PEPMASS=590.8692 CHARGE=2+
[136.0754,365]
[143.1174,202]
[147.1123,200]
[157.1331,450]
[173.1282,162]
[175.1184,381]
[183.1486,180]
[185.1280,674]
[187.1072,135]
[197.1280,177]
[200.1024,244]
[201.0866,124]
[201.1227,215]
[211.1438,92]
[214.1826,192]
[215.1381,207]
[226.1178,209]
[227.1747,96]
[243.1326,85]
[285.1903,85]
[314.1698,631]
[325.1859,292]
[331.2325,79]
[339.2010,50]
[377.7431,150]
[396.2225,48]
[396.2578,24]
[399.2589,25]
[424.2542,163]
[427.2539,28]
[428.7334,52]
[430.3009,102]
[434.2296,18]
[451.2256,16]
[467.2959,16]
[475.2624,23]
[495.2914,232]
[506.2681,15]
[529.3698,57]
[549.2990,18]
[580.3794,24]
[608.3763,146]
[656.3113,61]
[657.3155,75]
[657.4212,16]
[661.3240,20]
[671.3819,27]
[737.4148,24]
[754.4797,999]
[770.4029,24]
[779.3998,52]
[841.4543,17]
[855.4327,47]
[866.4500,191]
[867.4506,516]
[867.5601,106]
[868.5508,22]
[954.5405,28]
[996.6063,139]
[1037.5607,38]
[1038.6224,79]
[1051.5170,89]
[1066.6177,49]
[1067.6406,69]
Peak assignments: 147.1123 = y1+, 331.2325 = y3+, 430.3009 = y4+, 529.3698 = y5+, 657.4212 = y6+, 754.4797 = y7+, 377.7431 = y7++, 867.5601 = y8+, 996.6063 = y9+, 1067.6406 = y10+, 185.1280 = b2+, 314.1698 = b3+, 427.2539 = b4+, 157.1331 = a2+, 399.2589 = a4+, 325.1859 = internal PQV, 339.2010 = internal IPQ, 424.2542 = internal PQVV, 495.2914 = internal PQVVA, 608.3763 = internal PQVVAI
Best match: LAEIPQVVAIK
How sure: 0.99
Mods: none
Theoretical neutral mass: 1179.7227 Da
Precursor mass error: +1.0 ppm
Intensity explained: 49%
Backbone bonds with an ion: 9 of 10
Order not shown by the fragments: A9-I10

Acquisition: Proteolysis was carried out with trypsin. These spectra were measured on Q Exactive.